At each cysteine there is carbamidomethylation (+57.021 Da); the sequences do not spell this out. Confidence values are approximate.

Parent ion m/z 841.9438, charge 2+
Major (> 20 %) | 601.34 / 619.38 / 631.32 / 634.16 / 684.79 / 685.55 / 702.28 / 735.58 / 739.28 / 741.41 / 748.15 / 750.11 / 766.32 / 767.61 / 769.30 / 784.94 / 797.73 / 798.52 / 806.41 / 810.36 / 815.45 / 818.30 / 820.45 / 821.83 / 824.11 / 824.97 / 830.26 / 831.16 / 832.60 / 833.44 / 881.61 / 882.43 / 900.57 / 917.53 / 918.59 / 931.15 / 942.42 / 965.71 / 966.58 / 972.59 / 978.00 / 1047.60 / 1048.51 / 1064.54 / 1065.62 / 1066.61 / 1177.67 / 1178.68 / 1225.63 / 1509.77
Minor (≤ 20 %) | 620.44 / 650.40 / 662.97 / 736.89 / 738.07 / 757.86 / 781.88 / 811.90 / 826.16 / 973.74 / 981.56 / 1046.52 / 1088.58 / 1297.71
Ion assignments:
y6+: 702.28
y8+: 917.53
y9+: 1064.54
y10+: 1177.67
y13++: 750.11
y14++: 806.41
b6+: 619.38
b7+: 766.32
b9+: 981.56
b11+: 1225.63
y9-H2O+: 1046.52
b6-H2O+: 601.34
y8+ 13C: 918.59
y9+ 13C: 1065.62
y10+ 13C: 1178.68
Peptide call: ALASYLFNTEDALVR
How sure: 99%
Not ruled out: none in contention
Calculated monoisotopic mass: 1681.8675 Da
Mass error: +3.3 ppm
Backbone bonds with an ion: 7 of 14
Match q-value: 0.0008
Protein: Clp R domain-containing protein (KP509_07G005700, A0A8T2UE36)
Location: 722-736
Organism: Ceratopteris richardii
Observed mass: 1681.873 Da
Order taken from the database: A3-Y5, N8-T9, E10-D11, A12-R15

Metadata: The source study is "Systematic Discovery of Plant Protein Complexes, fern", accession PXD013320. The sample analysed here came from Ceratopteris richardii. Sample details: run type: fraction series; material: frond extract; extract: native extract, size exclusion chromatography. Digest: trypsin. Measured on Orbitrap Fusion. Low-resolution MS/MS; allow 0.5 m/z on fragment masses.